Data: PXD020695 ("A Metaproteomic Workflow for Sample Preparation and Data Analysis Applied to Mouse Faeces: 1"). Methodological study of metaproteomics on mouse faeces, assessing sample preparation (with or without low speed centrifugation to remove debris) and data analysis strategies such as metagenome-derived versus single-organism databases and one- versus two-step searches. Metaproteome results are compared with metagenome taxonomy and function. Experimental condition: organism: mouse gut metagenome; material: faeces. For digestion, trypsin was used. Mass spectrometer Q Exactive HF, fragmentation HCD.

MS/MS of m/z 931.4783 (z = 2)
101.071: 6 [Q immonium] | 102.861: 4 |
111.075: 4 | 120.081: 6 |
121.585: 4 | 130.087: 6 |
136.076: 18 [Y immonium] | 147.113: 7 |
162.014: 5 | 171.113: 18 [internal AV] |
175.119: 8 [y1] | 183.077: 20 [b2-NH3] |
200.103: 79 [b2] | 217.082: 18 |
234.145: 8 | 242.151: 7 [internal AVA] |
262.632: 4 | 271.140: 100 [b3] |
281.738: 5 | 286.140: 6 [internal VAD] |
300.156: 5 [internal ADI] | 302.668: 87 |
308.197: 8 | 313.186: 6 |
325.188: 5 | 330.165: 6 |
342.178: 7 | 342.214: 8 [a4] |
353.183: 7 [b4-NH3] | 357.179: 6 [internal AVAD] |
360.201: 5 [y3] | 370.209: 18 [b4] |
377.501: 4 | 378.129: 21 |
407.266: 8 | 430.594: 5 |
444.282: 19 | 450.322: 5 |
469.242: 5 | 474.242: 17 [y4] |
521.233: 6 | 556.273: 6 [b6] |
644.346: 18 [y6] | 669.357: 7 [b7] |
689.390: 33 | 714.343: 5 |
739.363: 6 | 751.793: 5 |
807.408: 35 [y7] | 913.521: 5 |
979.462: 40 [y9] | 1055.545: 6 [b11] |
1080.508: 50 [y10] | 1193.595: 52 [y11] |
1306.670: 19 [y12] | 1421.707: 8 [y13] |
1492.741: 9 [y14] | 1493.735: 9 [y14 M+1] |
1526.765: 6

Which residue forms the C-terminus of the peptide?
R (arginine).

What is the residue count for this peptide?
It contains 18 residues.

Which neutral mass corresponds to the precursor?
The value is 1860.942 Da, the product of (m/z − 1.00728) and 2.

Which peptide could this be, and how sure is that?
AQAVADILTGDYGINANR
Match confidence: 99%
Also possible: -

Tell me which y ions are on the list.
y1, y3, y4, y6, y7, y9, y10, y11, y12, y13 and y14.

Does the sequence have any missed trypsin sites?
Zero.